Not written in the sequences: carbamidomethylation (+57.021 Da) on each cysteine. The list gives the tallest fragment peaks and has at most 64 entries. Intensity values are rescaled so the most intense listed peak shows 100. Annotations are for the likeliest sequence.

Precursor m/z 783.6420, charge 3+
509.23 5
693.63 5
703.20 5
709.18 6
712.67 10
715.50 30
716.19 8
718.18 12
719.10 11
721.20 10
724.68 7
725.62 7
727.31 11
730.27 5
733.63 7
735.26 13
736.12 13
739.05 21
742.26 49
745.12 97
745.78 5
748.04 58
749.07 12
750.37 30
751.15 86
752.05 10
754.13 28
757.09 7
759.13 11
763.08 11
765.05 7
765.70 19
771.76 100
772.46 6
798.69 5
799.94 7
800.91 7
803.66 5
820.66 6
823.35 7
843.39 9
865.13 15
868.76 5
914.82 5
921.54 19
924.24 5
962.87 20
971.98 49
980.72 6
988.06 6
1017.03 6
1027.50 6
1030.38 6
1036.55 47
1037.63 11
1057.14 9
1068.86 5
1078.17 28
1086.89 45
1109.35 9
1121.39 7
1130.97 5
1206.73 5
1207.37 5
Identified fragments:
735.26 b6
765.70 b12++
865.13 b14++
921.54 b15++
971.98 b16++
1036.55 b17++
1086.89 b18++
754.13 b19+++
759.13 y14-H3PO4++
716.19 b12-H3PO4++
962.87 b16-H2O++
1078.17 b18-H2O++
751.15 prec-H3PO4+++
First choice: FSHSYLS(+79.97)DS(+79.97)DTEAKLTETSA [outside chance, 30%]; alternatively FSHSYLS(+79.97)DSDT(+79.97)EAKLTETSA [outside chance, 25%]; alternatively FSHSYLSDS(+79.97)DT(+79.97)EAKLTETSA [outside chance, 20%]
The doubt is over which residue is modified.
Neutral mass: 2347.904 Da

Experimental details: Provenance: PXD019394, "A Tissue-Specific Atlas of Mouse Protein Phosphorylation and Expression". Material from Mus musculus was analysed. Part of a tissue atlas of mouse protein expression and phosphorylation across nine tissues. These runs hold brain protein expression profiled by GeLC-MS, with 12 gel slices, and testis phosphoproteome profiled by SCX fractionation and IMAC enrichment, with 12 fractions each injected twice. The sample: run type: fraction series; material: testis; extract: phosphopeptides, SCX-IMAC enrichment; fraction: 5. Digestion of the proteins employed trypsin. Instrument: LTQ Orbitrap; fragmentation: CID. MS2 resolution: low (0.5 m/z tolerance).